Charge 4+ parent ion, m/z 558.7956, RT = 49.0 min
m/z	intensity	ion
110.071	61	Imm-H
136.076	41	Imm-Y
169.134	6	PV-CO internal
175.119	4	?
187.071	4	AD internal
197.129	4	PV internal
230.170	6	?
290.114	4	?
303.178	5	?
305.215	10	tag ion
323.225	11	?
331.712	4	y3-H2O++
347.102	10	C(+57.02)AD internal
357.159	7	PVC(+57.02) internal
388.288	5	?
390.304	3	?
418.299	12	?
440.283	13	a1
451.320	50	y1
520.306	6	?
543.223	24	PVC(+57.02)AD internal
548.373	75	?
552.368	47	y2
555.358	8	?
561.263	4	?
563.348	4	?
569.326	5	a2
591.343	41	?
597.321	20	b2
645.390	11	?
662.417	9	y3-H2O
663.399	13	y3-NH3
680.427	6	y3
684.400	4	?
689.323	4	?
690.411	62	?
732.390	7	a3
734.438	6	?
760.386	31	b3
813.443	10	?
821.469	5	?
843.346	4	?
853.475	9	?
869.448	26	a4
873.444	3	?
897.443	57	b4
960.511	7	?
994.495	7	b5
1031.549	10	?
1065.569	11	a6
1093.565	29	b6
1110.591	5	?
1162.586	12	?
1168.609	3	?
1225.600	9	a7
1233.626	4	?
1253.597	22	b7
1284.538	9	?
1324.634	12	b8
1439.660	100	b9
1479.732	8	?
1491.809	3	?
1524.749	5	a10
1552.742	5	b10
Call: (+304.21)-YEYHPVC(+57.02)ADLQTK(+304.21)
Probability: 99%
Modified residues: a TMTpro tag on the N-terminus, carbamidomethylation on C7 and a TMTpro tag on K13
Bond coverage: 11 of 12
Protein: Coiled-coil-helix-coiled-coil-helix domain containing 3 (Chchd3, A0A8I6AD55)
Precursor neutral mass: 2231.153 Da

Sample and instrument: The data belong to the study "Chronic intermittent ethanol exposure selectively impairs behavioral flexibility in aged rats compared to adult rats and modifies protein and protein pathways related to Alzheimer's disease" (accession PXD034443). Organism(s): Rattus norvegicus. For digestion, trypsin was used. The experiment used Q Exactive HF as its mass spectrometer.